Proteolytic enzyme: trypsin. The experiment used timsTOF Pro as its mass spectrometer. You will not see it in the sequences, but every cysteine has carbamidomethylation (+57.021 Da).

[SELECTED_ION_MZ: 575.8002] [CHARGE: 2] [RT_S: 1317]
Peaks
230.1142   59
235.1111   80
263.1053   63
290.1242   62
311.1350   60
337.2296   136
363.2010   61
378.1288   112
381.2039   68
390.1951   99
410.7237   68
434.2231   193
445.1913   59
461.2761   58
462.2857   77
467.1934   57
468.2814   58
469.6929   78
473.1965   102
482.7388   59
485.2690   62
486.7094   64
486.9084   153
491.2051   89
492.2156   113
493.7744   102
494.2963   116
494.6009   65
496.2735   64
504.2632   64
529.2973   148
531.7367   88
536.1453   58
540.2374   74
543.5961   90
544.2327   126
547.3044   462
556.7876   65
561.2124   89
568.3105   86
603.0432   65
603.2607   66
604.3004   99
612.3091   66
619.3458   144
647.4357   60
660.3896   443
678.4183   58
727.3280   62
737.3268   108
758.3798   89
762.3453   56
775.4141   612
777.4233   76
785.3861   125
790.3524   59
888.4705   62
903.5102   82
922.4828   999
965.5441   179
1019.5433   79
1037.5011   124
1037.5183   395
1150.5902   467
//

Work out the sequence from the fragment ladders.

The neutral mass is 1149.586 Da for the 2+ precursor at m/z 575.8002.

We read the y series from the C-terminus, starting from water plus a proton (19.018):
y? 434.2231: +415.2053 = a gap, not read here
y? 547.3044: +113.0813 = L/I
y? 660.3896: +113.0852 = L/I
y? 775.4141: +115.0245 = D
y? 922.4828: +147.0687 = F
y? 1037.5183: +115.0355 = D
Spacing between the final y ion and MH+: 113.07 = L/I

Starting from a proton (1.007), the b series reads from the N-terminus:
b? 491.2051: +490.1978 = a gap, not read here
b? 604.3004: +113.0953 = L/I

Partial sequence: LDFDLL[gap 415.2053]. L = Leu or Ile.

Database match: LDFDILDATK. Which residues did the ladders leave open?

DATK accounts for the 415.2053 gap (calc. 415.207).
Whole peptide: calculated 1149.592 Da, measured 1149.586.

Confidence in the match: 0.99
Peak labels: {"internal DFD": 378.13, "y4": 434.22, "b4-H2O": 473.20, "b4": 491.21, "y5-H2O": 529.30, "y5": 547.30, "b5": 604.30, "y6": 660.39, "y7-NH3": 758.38, "y7": 775.41, "y8": 922.48, "y9": 1037.52, "precursor": 1150.59}